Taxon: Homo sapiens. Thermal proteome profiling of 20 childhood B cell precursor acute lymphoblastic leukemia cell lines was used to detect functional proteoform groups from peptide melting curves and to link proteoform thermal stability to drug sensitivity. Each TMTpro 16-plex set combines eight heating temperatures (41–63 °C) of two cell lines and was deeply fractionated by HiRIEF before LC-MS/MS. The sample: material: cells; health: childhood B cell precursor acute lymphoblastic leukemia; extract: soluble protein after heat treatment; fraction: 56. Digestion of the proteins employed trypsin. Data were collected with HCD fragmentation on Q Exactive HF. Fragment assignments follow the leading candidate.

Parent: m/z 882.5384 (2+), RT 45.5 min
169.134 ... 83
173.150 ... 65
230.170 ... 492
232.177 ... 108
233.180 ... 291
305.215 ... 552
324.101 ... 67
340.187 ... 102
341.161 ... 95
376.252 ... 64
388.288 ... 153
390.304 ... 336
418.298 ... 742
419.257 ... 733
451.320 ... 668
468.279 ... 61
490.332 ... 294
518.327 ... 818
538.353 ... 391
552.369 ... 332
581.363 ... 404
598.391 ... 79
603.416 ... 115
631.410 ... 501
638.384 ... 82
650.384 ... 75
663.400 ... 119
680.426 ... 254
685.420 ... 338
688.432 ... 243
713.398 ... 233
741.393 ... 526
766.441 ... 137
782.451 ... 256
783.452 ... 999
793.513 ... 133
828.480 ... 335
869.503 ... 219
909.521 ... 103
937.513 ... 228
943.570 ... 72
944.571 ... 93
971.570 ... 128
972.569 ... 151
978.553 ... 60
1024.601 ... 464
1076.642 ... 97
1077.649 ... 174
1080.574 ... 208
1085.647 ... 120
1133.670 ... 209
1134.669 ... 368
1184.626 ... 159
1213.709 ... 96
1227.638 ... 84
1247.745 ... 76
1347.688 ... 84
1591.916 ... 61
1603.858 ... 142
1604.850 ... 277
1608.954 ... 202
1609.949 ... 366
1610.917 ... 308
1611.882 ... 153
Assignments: 305.215 is cleaved tag | 341.161 is GPW internal | 419.257 is b1 | 451.320 is y1 | 490.332 is a2 | 518.327 is b2 | 552.369 is y2 | 603.416 is a3 | 631.410 is b3 | 663.400 is y3-NH3 | 680.426 is y3 | 688.432 is b4 | 793.513 is y4 | 943.570 is a6 | 971.570 is b6 | 972.569 is b6 M+1 | 1076.642 is y6 | 1133.670 is y7
Ranking:
* [TMTpro]-NVIGPWIQTK[TMTpro]: 99%
Elemental formula: C70[13C]14H136N16[15N]4O20; Precursor error: +1.8 ppm; Backbone bonds with an ion: 8 of 9; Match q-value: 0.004; Protein's organism: Homo sapiens; Precursor neutral mass: 1763.062 Da; Order not shown by the fragments: P5-W6